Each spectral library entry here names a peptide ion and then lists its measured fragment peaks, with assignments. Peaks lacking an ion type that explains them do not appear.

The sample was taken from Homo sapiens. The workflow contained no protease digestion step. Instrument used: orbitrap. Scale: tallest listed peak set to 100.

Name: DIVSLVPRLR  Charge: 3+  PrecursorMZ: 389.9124
175.119   2 <y_1>
187.107   2 <internal VS>
201.124   37 <a_2>
229.118   7 <b_2>
271.181   2 <y_4++>
300.193   2 <a_3>
320.717   2 <y_5++>
524.331   11 <y_4-NH3>
541.357   13 <y_4>
623.398   3 <y_5-NH3>
640.431   2 <y_5>
736.482   3 <y_6-NH3>
753.512   5 <y_6>
823.519   4 <y_7-NH3>
840.541   48 <y_7>
921.599   4 <y_8-H2O>
939.620   100 <y_8>
Estimated probability: 99%

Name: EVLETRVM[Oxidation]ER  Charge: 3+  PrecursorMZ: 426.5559
102.054   8 <a_1>
112.087   3 <immonium R-NH3>
158.093   2 <y_1-NH3>
175.119   13 <y_1>
201.123   24 <a_2>
211.108   5 <b_2-H2O>
215.139   6 <internal LE-CO>
229.118   4 <b_2>
243.134   7 <internal LE>
286.151   1 <y_2-H2O>
321.689   2 <y_5-CH4SO++>
324.191   3 <b_3-H2O>
353.686   3 <y_5++>
387.199   3 <y_3-CH4SO>
395.206   2 <y_6-H2O++>
395.697   1 <y_6-NH3++>
486.269   3 <y_4-CH4SO>
550.264   2 <y_4>
574.810   3 <y_9++>
743.415   50 <y_6-CH4SO>
790.386   2 <y_6-NH3>
807.414   85 <y_6>
872.459   60 <y_7-CH4SO>
918.447   31 <y_7-H2O>
936.457   100 <y_7>
985.543   96 <y_8-CH4SO>
1031.536   4 <y_8-H2O>
1049.539   87 <y_8>
1084.611   4 <y_9-CH4SO>
Estimated probability: 99%

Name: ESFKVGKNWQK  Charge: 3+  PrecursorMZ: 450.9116
102.055   14 <a_1>
120.081   43 <immonium F>
129.103   100 <y_1-H2O>
130.086   17 <y_1-NH3>
147.113   18 <y_1>
159.092   9 <immonium W>
189.087   6 <a_2>
199.072   7 <b_2-H2O>
257.161   5 <y_2-H2O>
258.145   8 <y_2-NH3>
461.253   14 <y_3>
474.237   7 <b_4-H2O>
485.775   5 <y_8-NH3++>
573.303   13 <b_5-H2O>
575.295   19 <y_4>
630.326   6 <b_6-H2O>
758.427   6 <b_7-H2O>
760.414   31 <y_6>
859.481   27 <y_7>
987.573   21 <y_8>
1058.536   8 <b_9-H2O>
1134.641   13 <y_9>
1221.666   9 <y_10>
Estimated probability: 99%

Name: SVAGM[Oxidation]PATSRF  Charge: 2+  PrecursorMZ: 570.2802
112.087   2 <immonium R-NH3>
120.081   10 <immonium F>
159.113   35 <a_2>
187.108   33 <b_2>
258.146   4 <b_3>
276.102   9 <internal AGM[Oxidation]>
297.155   3 <b_4-H2O>
315.167   5 <b_4>
339.682   3 <y_6++>
398.202   2 <b_5-CH4SO>
444.191   3 <b_5-H2O>
510.267   4 <y_4>
581.305   4 <y_5>
661.328   3 <y_6-NH3>
678.358   100 <y_6>
818.412   13 <y_8-CH4SO>
825.394   3 <y_7>
882.409   13 <y_8>
889.454   26 <y_9-CH4SO>
953.452   18 <y_9>
Estimated probability: 99%